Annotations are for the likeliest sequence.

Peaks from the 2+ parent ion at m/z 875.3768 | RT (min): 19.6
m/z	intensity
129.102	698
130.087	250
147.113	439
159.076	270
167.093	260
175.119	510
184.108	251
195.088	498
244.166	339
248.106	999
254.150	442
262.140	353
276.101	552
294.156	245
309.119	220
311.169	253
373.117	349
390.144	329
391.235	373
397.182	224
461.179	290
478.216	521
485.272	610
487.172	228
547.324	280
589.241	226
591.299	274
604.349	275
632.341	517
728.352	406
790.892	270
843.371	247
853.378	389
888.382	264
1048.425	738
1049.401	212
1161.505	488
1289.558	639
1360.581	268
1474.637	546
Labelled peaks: [(147.11, "y1 +K"), (262.14, "y2 +D"), (478.22, "y4 +SE"), (591.30, "y5 +L"), (728.35, "y6 +H"), (888.38, "y7 +C(cam)"), (1048.43, "y8 +C(cam)"), (1161.51, "y9 +I"), (1289.56, "y11 +GA"), (1360.58, "y12 +A"), (1474.64, "y13 +N"), (276.10, "b2 +(cam)-M(ox)A"), (390.14, "b3 +N"), (461.18, "b4 +A"), (589.24, "b6 +GA"), (129.10, "y1-18"), (130.09, "y1-17"), (373.12, "b3-17"), (397.18, "b4-64"), (248.11, "a2"), (843.37, "precursor-64(2+)")]
Possible identities:
1. (cam)-M(ox)ANAGAIC(cam)C(cam)HLSEDK (65%)
2. other (35%)

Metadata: enzyme=trypsin. Mass spectrometer: Q Exactive HF. Fragmentation method: HCD.